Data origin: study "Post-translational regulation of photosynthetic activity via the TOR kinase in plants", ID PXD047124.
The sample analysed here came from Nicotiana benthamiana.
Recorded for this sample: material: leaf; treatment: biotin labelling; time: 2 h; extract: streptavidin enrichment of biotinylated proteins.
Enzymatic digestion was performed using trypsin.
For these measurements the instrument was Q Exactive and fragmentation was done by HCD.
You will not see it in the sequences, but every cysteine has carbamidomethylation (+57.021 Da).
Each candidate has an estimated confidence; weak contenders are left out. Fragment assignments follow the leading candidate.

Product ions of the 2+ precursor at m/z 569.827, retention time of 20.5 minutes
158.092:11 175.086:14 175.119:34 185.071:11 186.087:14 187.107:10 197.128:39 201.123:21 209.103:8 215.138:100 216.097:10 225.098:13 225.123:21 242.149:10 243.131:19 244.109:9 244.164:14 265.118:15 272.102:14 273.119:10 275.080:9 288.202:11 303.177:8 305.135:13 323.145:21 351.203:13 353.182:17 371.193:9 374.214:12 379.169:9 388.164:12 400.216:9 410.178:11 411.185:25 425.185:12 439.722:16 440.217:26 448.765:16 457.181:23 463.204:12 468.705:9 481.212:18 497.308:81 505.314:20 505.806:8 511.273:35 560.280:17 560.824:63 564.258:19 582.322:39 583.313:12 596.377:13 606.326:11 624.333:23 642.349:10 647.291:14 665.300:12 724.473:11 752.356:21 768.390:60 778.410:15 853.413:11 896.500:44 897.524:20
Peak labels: 497.308 [y5], 596.377 [y6 +V], 724.473 [y7 +K], 448.765 [y9^2 +GD], 505.314 [y10^2 +L], 243.131 [b2 +EL], 642.349 [b6], 225.123 [b2-H2O], 624.333 [b6-H2O], 778.410 [b8-H2O], 215.138 [a2], 560.824 [prec-H2O^2], 351.203 [internal VPGP]
First choice: ELGDKVPGPVK
Confidence: 99%
Close rivals: none
Modified residues: none
Intensity explained: 32%
Bond coverage: 5 of 10
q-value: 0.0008
Observed mass: 1137.639 Da